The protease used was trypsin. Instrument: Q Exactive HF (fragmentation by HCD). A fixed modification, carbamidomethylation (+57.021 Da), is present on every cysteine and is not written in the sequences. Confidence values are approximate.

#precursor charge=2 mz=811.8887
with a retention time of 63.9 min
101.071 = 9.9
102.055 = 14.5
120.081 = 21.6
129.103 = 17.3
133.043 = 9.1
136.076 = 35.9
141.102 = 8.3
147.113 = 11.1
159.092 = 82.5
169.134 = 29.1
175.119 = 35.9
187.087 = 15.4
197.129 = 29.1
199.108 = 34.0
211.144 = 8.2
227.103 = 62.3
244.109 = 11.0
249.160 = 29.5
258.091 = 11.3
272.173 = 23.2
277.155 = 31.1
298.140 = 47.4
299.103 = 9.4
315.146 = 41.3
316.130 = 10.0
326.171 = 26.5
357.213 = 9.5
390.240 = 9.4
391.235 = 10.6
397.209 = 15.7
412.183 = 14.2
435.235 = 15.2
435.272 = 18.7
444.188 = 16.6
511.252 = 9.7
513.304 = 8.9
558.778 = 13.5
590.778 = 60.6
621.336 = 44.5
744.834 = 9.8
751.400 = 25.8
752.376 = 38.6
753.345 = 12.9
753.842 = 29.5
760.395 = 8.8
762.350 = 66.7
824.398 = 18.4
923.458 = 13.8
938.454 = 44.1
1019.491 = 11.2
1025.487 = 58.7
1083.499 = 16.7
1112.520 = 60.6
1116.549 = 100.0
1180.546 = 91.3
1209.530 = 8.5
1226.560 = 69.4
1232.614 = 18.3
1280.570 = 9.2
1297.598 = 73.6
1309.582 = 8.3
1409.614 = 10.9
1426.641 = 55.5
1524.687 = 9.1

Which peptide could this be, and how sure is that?
VPEANSSWMGEFIR
ID confidence: 0.99

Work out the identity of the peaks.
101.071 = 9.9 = ?
102.055 = 14.5 = immonium E
120.081 = 21.6 = immonium F
129.103 = 17.3 = ?
133.043 = 9.1 = ?
136.076 = 35.9 = ?
141.102 = 8.3 = ?
147.113 = 11.1 = ?
159.092 = 82.5 = immonium W
169.134 = 29.1 = a2
175.119 = 35.9 = y1
187.087 = 15.4 = ?
197.129 = 29.1 = b2
199.108 = 34.0 = int. PE-CO
211.144 = 8.2 = ?
227.103 = 62.3 = int. PE
244.109 = 11.0 = ?
249.160 = 29.5 = ?
258.091 = 11.3 = ?
272.173 = 23.2 = ?
277.155 = 31.1 = ?
298.140 = 47.4 = int. PEA
299.103 = 9.4 = ?
315.146 = 41.3 = ?
316.130 = 10.0 = ?
326.171 = 26.5 = b3
357.213 = 9.5 = ?
390.240 = 9.4 = ?
391.235 = 10.6 = ?
397.209 = 15.7 = b4
412.183 = 14.2 = int. PEAN
435.235 = 15.2 = ?
435.272 = 18.7 = y3
444.188 = 16.6 = ?
511.252 = 9.7 = b5
513.304 = 8.9 = ?
558.778 = 13.5 = ?
590.778 = 60.6 = ?
621.336 = 44.5 = y5
744.834 = 9.8 = ?
751.400 = 25.8 = ?
752.376 = 38.6 = y6
753.345 = 12.9 = y13-H2O 2+
753.842 = 29.5 = y13-NH3 2+
760.395 = 8.8 = ?
762.350 = 66.7 = y13 2+
824.398 = 18.4 = ?
923.458 = 13.8 = ?
938.454 = 44.1 = y7
1019.491 = 11.2 = ?
1025.487 = 58.7 = y8
1083.499 = 16.7 = ?
1112.520 = 60.6 = y9
1116.549 = 100.0 = ?
1180.546 = 91.3 = ?
1209.530 = 8.5 = y10-NH3
1226.560 = 69.4 = y10
1232.614 = 18.3 = ?
1280.570 = 9.2 = y11-NH3
1297.598 = 73.6 = y11
1309.582 = 8.3 = ?
1409.614 = 10.9 = y12-NH3
1426.641 = 55.5 = y12
1524.687 = 9.1 = ?

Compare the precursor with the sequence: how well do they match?
The deviation from the calculated m/z of 811.8852 is +4.3 ppm.

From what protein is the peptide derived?
Acetyltransferase component of pyruvate dehydrogenase complex (LOC116297632, A0A6P8I1U6, Actinia tenebrosa), residues 341 to 354.

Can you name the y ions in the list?
y1, y3, y5, y6, y7, y8, y9, y10, y11, y12 and y13.

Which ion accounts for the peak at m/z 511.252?
The identity of the m/z 511.252 peak is b5: the first 5 residues (VPEAN), charge 1+.